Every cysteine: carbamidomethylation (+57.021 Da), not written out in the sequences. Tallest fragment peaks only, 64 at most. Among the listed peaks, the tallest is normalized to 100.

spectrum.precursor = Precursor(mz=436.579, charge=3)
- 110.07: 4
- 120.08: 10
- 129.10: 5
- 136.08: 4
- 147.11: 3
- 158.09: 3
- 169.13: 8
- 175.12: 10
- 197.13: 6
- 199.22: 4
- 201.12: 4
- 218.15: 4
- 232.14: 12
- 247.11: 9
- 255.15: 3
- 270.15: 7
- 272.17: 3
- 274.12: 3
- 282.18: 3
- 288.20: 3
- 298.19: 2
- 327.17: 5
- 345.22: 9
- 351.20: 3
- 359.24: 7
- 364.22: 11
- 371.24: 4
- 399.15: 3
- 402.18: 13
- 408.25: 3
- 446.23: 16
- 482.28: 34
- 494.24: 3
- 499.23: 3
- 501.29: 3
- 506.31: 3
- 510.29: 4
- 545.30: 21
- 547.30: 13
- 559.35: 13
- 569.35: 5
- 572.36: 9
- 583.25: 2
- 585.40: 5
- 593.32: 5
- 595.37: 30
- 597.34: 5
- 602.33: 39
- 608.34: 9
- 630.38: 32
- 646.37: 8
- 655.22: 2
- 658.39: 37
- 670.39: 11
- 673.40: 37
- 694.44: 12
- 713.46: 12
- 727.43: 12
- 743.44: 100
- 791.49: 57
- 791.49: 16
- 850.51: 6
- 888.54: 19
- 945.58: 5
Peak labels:
m/z 110.07: immonium H
m/z 136.08: immonium Y
m/z 158.09: y1-NH3+
m/z 175.12: y1+
m/z 232.14: y2+
m/z 274.12: b2-H2O+
m/z 298.19: y5++
m/z 345.22: y3+
m/z 402.18: b3-H2O+
m/z 482.28: y4+
m/z 499.23: b4-H2O+
m/z 595.37: y5+
m/z 694.44: y6+
m/z 791.49: y7+
m/z 888.54: y8+
Best candidate: QYQPPVIHLGR (0.99)
PTMs: none | Molecular formula: C60H94N18O15 | Intensity explained: 29% | Order not fixed by the main ion series: Q1-Q3

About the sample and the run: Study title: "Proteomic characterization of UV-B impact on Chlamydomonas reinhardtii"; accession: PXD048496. The sample originates from Chlamydomonas reinhardtii. Conditions of this sample: material: cells, membrane-enriched pellet; treatment: UV-B; time: 16 h; medium: High Salt Medium. The enzyme used for digestion was trypsin. Measurements were performed with Q Exactive HF as the instrument.